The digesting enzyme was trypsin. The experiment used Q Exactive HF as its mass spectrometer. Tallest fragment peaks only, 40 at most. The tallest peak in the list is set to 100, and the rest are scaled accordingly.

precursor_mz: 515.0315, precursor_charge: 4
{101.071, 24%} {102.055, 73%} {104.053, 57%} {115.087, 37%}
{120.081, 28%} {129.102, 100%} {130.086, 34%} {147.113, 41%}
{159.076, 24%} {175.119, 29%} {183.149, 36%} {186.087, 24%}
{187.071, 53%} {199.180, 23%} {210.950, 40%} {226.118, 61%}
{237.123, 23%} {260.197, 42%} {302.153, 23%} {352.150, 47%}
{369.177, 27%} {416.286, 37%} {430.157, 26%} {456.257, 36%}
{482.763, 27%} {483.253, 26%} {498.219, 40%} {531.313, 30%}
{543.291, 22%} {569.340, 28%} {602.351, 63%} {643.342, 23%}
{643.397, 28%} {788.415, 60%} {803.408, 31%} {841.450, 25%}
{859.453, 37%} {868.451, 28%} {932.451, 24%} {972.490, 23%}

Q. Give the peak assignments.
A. y1 at 147.113, y2 at 260.197, y4 at 416.286, y5 at 531.313, y6 at 602.351, y8 at 788.415, y9 at 859.453, b4 at 456.257, b5 at 569.340, b8 at 841.450, b9 at 972.490, b10^2+ at 543.291, y1-18 at 129.102, y1-17 at 130.086, internal-GMI at 302.153, imm. Q at 101.071, imm. E at 102.055, imm. M at 104.053

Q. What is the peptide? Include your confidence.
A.
* LRGELSQGMILAGEADGVLK, very high

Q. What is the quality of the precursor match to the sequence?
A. Theoretical m/z = 515.0319, thus error = -0.9 ppm.

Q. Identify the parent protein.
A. Methionine--tRNA ligase (metG, P37465), residues 630 to 649.

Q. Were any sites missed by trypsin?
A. 1 (after R2).